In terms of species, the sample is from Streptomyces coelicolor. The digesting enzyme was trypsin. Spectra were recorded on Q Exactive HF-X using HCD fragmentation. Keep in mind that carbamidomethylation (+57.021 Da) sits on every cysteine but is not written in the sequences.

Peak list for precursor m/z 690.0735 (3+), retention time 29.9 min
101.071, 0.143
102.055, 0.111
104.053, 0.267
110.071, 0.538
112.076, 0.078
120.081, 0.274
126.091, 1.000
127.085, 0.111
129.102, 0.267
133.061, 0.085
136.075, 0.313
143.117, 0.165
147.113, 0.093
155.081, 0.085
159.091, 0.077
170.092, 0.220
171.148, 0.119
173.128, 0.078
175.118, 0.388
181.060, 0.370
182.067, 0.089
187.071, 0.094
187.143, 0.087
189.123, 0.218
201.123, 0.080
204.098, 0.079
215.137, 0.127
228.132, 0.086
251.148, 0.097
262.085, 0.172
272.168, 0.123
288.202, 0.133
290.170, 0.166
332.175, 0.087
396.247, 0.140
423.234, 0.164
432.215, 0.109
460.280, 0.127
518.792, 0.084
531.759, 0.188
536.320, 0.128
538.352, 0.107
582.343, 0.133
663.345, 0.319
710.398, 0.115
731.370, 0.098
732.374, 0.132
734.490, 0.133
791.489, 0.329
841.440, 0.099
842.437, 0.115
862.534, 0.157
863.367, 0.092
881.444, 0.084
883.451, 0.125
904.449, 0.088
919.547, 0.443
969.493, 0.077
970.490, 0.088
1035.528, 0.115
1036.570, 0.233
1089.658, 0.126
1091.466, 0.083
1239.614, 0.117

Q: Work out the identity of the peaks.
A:
* 175.118 = y(1) +R
* 288.202 = y(2) +L
* 538.352 = y(4) +HL
* 791.489 = y(7) +GPV
* 396.247 = y(7) 2+
* 862.534 = y(8) +A
* 919.547 = y(9) +G
* 460.280 = y(9) 2+
* 1089.658 = y(11) +GL
* 423.234 = b(4)
* 536.320 = b(5) +I
* 1036.570 = b(10)
* 518.792 = b(10) 2+
* 155.081 = b(2)-H2O
* 228.132 = GLG internal
* 110.071 = immonium H
* 126.091 = immonium K(ac)-NH3
* 143.117 = immonium K(ac)

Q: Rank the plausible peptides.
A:
#1 ATLHITATK(+42.01)GLGAGPVHLLR | firm

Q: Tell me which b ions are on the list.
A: b4, b5 and b10.